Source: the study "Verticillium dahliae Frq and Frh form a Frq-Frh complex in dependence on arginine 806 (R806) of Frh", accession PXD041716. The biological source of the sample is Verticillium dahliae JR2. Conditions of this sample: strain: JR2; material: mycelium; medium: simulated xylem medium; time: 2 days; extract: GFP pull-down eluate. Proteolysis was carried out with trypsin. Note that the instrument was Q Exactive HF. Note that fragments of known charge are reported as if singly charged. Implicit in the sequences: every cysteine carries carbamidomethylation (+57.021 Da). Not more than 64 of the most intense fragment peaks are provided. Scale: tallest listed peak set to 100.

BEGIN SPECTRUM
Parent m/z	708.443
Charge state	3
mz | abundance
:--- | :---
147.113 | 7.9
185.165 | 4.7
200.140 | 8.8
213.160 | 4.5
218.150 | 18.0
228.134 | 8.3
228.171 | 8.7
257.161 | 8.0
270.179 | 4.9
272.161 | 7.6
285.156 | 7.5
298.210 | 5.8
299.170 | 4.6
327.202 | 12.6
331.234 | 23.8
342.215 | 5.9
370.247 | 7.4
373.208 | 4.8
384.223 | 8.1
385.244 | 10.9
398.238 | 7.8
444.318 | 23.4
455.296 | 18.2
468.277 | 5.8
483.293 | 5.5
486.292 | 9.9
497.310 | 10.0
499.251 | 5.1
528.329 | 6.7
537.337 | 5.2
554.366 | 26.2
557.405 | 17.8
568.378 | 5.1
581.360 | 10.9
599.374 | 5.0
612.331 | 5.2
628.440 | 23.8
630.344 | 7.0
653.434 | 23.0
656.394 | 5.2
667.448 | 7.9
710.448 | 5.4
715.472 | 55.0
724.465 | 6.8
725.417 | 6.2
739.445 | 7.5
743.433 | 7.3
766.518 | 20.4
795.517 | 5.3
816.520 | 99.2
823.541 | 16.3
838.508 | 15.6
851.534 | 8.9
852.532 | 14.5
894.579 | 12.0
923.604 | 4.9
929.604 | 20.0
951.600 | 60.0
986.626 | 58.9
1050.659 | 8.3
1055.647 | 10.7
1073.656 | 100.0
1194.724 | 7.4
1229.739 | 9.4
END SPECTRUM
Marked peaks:
| m/z | ion |
|---|---|
| 147.113 | y1 |
| 185.165 | internal IV-CO |
| 200.140 | y2-H2O |
| 213.160 | internal IV |
| 218.150 | y2 |
| 228.134 | internal NI |
| 228.171 | b2 |
| 270.179 | internal VLG |
| 272.161 | internal GLT |
| 285.156 | internal GAGV |
| 298.210 | internal ALL |
| 299.170 | internal LGAG |
| 327.202 | internal NIV |
| 331.234 | y3 |
| 342.215 | b3 |
| 373.208 | internal LTSA |
| 385.244 | internal SALL |
| 444.318 | y4 |
| 455.296 | b4 |
| 528.329 | y11-H2O(2+) |
| 537.337 | y11(2+) |
| 554.366 | b5 |
| 557.405 | y5 |
| 628.440 | y6 |
| 653.434 | b6 |
| 715.472 | y7 |
| 739.445 | b16-H2O(2+) |
| 766.518 | b7 |
| 816.520 | y8 |
| 823.541 | b8 |
| 894.579 | b9 |
| 923.604 | a10 |
| 929.604 | y9 |
| 951.600 | b10 |
| 986.626 | y10 |
| 1050.659 | b11 |
| 1055.647 | y11-H2O |
| 1073.656 | y11 |
| 1194.724 | b13 |
| 1229.739 | y13 |
Best match: VKNIVVLGAGVSGLTSALLLAK
Confidence: 0.99
Monoisotopic mass: 2122.3089 Da
Matched intensity: 81%
Bond coverage: 20 of 21
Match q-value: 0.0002
Order taken from the database: V1-K2